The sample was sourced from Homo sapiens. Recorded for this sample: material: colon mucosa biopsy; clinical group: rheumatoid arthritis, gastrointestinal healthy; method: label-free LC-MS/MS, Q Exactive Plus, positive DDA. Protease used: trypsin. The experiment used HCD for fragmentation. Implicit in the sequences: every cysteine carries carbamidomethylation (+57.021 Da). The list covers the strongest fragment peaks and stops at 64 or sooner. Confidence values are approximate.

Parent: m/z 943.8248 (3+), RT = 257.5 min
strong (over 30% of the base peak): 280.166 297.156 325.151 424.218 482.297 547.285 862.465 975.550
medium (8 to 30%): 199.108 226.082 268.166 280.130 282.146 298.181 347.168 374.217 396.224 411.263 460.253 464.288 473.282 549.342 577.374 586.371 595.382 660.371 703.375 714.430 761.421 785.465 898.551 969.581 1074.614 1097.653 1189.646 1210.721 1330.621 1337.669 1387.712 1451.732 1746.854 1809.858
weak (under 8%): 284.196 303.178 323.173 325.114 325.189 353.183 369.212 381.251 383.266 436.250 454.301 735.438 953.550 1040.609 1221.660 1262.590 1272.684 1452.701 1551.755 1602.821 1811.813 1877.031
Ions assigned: 325.151 = b3-H2O; 862.465 = y8; 975.550 = y9; 547.285 = y5; 424.218 = b4-H2O; 482.297 = int(PTVLA); 761.421 = y7; 347.168 = y3; 411.263 = int(PTVL); 660.371 = y6; 1074.614 = y10; 460.253 = y4; 595.382 = int(PTVLAL); 1189.646 = y11; 226.082 = b2-H2O; 284.196 = int(VLA)
Match: Q[Deamidated]NVVPTVLALGSDVDMDVLTTLSLGDR (strong)
Theoretical neutral mass: 2828.4477 Da
Intensity explained: 44%
Backbone bonds with an ion: 9 of 26
Protein's organism: Homo sapiens